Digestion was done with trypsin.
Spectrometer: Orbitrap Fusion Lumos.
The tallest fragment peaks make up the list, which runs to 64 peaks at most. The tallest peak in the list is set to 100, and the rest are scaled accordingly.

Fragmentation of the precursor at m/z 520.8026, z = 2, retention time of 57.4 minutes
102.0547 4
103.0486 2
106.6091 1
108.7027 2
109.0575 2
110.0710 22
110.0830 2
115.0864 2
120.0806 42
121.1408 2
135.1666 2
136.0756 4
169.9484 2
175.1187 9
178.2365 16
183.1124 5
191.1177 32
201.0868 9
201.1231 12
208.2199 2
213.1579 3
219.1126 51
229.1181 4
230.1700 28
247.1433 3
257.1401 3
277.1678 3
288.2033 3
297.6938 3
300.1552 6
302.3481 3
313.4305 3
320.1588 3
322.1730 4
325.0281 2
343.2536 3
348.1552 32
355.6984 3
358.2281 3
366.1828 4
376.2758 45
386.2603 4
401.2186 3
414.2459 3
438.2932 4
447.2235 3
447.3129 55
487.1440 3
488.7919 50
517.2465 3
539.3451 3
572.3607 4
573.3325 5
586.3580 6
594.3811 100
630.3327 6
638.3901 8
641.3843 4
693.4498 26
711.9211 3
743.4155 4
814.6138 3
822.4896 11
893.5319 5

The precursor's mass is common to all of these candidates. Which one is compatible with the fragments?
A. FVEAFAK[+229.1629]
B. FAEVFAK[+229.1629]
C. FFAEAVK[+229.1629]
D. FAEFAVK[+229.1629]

Option B. Matching b and y ions: 6 for A, 9 for B, 3 for C and 6 for D.

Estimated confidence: confident, 99%
Interpreted peaks:
y(1) +K[+229.1629]	376.2758
y(2) +A	447.3129
y(3) +F	594.3811
y(4) +V	693.4498
y(5) +E	822.4896
y(6) +A	893.5319
b(2) +FA	219.1126
b(3) +E	348.1552
b(4) +V	447.2235
a(2)	191.1177
a(3)	320.1588
internal-AE	201.0868
internal-EV-CO	201.1231
internal-EV	229.1181
internal-VF	247.1433
internal-AEV	300.1552
Imm-E	102.0547
Imm-F	120.0806
intact tag	230.1700